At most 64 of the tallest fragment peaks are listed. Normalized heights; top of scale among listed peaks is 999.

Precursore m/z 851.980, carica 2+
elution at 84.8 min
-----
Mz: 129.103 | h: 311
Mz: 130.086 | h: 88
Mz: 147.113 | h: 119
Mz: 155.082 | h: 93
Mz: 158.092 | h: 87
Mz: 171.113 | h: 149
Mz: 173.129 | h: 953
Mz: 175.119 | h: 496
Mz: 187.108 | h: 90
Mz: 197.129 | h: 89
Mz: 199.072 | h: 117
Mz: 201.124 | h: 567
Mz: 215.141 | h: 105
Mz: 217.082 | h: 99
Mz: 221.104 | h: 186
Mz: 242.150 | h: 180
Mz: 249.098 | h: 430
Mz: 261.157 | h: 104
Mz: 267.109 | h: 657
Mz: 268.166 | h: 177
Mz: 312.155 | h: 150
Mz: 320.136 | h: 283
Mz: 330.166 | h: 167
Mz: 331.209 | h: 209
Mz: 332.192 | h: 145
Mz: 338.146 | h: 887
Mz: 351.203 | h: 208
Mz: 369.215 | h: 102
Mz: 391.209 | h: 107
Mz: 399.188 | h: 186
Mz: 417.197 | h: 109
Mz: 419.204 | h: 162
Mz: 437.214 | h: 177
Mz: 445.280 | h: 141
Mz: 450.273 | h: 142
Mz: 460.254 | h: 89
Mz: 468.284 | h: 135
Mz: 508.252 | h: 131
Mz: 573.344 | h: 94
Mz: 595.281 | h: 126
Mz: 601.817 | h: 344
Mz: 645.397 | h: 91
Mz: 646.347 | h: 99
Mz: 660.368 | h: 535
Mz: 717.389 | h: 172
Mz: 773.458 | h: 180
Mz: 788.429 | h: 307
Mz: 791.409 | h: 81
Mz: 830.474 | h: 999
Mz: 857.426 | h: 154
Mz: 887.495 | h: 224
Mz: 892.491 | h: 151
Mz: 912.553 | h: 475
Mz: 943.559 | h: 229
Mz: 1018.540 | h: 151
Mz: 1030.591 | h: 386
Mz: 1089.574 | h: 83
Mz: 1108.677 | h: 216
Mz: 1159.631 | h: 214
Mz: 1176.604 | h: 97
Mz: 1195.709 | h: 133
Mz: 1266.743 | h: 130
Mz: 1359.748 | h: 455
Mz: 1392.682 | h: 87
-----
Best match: EHAVASPVPGLTVIAGGK
Probability: 0.99
Modifications: none | Intensity explained: 39% | Neutral mass: 1701.945 Da | Residues whose order the peaks leave open: E1-H2, P7-V8, P9-L11, T12-V13
Ion assignments: y1-H2O = 129.103, y1-NH3 = 130.086, y1 = 147.113, y2-NH3 = 187.108, internal AVA = 242.150, b2-H2O = 249.098, y3 = 261.157, b2 = 267.109, internal PGL = 268.166, b3-H2O = 320.136, y4 = 332.192, b3 = 338.146, internal PVPG = 351.203, internal PGLT = 369.215, b4-H2O = 419.204, b4 = 437.214, y5 = 445.280, internal PGLTV = 468.284, b5 = 508.252, b6 = 595.281, y7 = 645.397, b8 = 791.409, y10 = 912.553, y12 = 1108.677, y13 = 1195.709, y14 = 1266.743

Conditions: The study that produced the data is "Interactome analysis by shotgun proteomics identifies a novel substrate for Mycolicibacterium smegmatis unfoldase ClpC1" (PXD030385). Species: Mycolicibacterium smegmatis MC2 155. Experimental condition: strain: MC2155; treatment: anti-FLAG co-immunoprecipitation. Digestion was done with trypsin. Analysis was carried out on Q Exactive.